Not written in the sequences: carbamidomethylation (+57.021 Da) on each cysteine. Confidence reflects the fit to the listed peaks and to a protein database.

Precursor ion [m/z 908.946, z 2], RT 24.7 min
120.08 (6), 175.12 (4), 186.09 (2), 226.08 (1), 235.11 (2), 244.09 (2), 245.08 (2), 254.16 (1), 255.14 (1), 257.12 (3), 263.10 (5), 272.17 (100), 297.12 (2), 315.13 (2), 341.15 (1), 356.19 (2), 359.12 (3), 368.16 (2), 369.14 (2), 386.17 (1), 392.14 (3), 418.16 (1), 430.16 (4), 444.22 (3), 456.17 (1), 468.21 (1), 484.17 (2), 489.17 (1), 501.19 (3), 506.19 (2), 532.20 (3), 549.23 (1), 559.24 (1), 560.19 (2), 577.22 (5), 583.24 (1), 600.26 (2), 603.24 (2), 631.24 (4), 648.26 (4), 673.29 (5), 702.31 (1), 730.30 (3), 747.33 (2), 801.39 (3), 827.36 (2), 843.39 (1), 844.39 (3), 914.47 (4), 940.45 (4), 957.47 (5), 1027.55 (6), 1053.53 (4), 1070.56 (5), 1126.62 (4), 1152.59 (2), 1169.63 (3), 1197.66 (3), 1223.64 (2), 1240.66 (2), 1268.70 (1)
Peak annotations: 175.12: y(1)+ +R; 272.17: y(2)+ +P; 444.22: y(4)+ +GD; 559.24: y(5)+ +D; 673.29: y(6)+ +N; 844.39: y(7)+ +K(+43.01); 957.47: y(8)+ +L; 1070.56: y(9)+ +I; 1169.63: y(10)+ +V; 1240.66: y(11)+ +A; 263.10: b(2)+ +FD; 392.14: b(3)+ +E; 506.19: b(4)+ +N; 577.22: b(5)+ +A; 648.26: b(6)+ +A; 747.33: b(7)+ +V; 254.16: y(2)-H2O+; 255.14: y(2)-NH3+; 827.36: y(7)-NH3+; 940.45: y(8)-NH3+; 1053.53: y(9)-NH3+; 1152.59: y(10)-NH3+; 1223.64: y(11)-NH3+; 631.24: b(6)-NH3+; 730.30: b(7)-NH3+; 843.39: b(8)-NH3+; 235.11: a(2)+; 549.23: a(5)+; 186.09: int NA; 226.08: int EN-H2O; 244.09: int EN; 245.08: int DE; 257.12: int NAA; 297.12: int ENA-H2O; 315.13: int ENA; 356.19: int NAAV; 359.12: int DEN; 386.17: int ENAA; 430.16: int DENA; 120.08: Imm-F
Proposed peptides:
1. FDENAAVILK(+43.01)NDGDPR | 90%
PTMs: carbamylation on K10
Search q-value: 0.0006
Residues the ladder does not order: F1-D2, G13-D14

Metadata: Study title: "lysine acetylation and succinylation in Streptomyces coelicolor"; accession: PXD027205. Sample origin: Streptomyces coelicolor. Sample conditions: strain: M145; material: mycelium cells; medium: TSB with 50 mM glucose; time: log phase, 2 days. Proteins were subjected to digestion with trypsin. Fragmentation: HCD; instrument: Q Exactive HF-X.